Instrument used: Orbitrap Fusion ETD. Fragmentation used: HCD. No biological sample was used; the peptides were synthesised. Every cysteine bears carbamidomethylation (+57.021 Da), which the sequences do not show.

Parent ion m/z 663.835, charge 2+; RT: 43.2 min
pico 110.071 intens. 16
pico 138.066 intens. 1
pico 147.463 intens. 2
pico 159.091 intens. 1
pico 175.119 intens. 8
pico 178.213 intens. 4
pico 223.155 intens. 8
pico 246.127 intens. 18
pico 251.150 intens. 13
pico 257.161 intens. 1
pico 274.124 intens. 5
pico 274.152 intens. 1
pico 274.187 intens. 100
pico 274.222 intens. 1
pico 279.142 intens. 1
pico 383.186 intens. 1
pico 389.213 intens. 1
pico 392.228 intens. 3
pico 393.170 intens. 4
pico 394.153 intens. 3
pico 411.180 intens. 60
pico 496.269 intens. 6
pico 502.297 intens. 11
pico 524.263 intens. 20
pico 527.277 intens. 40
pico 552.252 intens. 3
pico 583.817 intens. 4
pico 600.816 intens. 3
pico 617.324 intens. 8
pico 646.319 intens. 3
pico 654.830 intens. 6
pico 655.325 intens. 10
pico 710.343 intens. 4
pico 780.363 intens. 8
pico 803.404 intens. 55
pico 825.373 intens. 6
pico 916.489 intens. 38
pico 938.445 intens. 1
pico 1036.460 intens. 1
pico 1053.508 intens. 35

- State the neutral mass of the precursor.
  1325.655 Da, the result of (m/z minus 1.00728) times 2.

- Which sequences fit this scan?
  CLHIWDLDVR - 99%

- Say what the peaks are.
  y2 at 274.187; b3 at 411.180; y6 at 803.404; y8²⁺ at 527.277; y7 at 916.489; b4 at 524.263; a2 at 246.127; imm(H) at 110.071; int. LH at 251.150; y4 at 502.297; precursor-NH3²⁺ at 655.325; y1 at 175.119; y5 at 617.324; int. LH-CO at 223.155; precursor-H2O²⁺ at 654.830; b6 at 825.373; a4 at 496.269; b2 at 274.124; b3-H2O at 393.170; b5 at 710.343; y9²⁺ at 583.817; int. HIWD at 552.252; b7 at 938.445; y3 at 389.213; y2-NH3 at 257.161; a3 at 383.186; imm(W) at 159.091

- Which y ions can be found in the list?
  y1, y2, y3, y4, y5, y6, y7, y8 and y9.

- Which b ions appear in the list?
  b2, b3, b4, b5, b6 and b7.

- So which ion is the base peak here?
  It is y2 at m/z 274.187: the last 2 residues (VR), charge 1+.

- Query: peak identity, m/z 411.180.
  The ion observed at m/z 411.180 is b3. It represents the first 3 residues (CLH), charge 1+.